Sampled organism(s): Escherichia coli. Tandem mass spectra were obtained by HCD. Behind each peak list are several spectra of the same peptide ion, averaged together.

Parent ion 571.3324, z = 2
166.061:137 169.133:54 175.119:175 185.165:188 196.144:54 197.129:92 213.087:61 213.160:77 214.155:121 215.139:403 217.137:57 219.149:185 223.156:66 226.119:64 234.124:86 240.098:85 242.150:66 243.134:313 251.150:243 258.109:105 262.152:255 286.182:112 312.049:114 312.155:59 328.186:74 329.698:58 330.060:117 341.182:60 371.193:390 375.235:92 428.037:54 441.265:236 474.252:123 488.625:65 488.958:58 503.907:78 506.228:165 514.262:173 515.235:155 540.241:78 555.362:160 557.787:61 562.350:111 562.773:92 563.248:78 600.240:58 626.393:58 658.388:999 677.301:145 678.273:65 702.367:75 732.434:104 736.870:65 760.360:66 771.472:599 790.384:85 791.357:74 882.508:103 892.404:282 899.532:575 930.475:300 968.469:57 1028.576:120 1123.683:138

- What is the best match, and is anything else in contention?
  IEQISPVLSR
Match confidence: 99%

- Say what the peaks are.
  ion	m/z
y1 +R	175.119
y2 +S	262.152
y3 +L	375.235
y5++ +PV	286.182
y6 +S	658.388
y6++	329.698
y7 +I	771.472
y8 +Q	899.532
y9 +E	1028.576
b2 +IE	243.134
b3 +Q	371.193
y8-NH3	882.508
y8-H2O++	441.265
a2	215.139
internal PV-CO	169.133
internal VL-CO	185.165
internal PV	197.129
internal VL	213.160
internal QI-CO	214.155
internal EQ-H2O	240.098
internal QI	242.150
internal EQ	258.109

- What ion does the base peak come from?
  The ion y6 accounts for m/z 658.388: the last 6 residues (SPVLSR), charge 1+.